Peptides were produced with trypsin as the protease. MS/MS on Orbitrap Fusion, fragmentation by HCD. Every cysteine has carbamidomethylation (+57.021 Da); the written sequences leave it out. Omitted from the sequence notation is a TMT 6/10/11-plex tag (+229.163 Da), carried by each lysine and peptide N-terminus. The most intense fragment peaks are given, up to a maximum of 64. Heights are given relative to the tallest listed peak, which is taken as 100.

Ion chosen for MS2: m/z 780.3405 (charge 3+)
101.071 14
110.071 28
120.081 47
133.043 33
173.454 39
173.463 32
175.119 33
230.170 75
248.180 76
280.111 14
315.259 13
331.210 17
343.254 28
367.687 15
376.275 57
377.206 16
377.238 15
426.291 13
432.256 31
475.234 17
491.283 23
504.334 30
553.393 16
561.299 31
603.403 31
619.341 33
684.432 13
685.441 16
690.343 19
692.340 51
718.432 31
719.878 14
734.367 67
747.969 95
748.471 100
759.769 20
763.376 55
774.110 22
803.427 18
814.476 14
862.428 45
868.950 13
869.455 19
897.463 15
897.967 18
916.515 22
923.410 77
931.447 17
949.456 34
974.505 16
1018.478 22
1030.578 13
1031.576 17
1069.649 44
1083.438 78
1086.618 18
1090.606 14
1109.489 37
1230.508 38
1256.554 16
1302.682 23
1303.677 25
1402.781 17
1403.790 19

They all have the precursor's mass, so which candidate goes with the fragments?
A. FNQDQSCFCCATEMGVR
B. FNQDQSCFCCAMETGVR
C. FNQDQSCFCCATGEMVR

B, peptide FNQDQSCFCCAMETGVR. Totals of matched b and y ions: 15 for A, 17 for B and 14 for C.

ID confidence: fairly high
Explained peaks: 101.071 -> imm. Q, 120.081 -> imm. F, 133.043 -> imm. C(cam), 175.119 -> y1, 230.170 -> intact tag, 331.210 -> y3, 377.238 -> b1, 432.256 -> y4, 491.283 -> b2, 561.299 -> y5, 619.341 -> b3, 692.340 -> y6, 734.367 -> b4, 763.376 -> y7, 862.428 -> b5, 923.410 -> y8, 931.447 -> b6-H2O, 949.456 -> b6, 1083.438 -> y9, 1109.489 -> b7, 1230.508 -> y10, 1256.554 -> b8